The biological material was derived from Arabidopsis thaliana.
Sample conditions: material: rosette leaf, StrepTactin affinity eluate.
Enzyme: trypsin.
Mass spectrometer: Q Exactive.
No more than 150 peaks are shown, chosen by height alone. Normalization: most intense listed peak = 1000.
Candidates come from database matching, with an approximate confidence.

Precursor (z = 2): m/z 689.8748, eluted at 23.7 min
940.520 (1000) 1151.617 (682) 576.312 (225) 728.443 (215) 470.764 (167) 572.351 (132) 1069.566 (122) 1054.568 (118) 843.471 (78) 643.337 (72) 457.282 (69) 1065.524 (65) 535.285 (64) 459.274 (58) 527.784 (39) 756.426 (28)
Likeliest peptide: NLPNPDGVLINGR [secure]
PTMs: none | Theoretical neutral mass: 1377.7365 Da | Mass error: -1.0 ppm | Share of listed intensity explained: 85% | Bond coverage: 6 of 12 | Residues whose order the peaks leave open: N1-L2, G7-V8, L9-R13
Matched peaks: y_9^2+ 470.764, y_10^2+ 527.784, y_5 572.351, y_11^2+ 576.312, y_7 728.443, y_8 843.471, y_9 940.520, y_10 1054.568, y_11 1151.617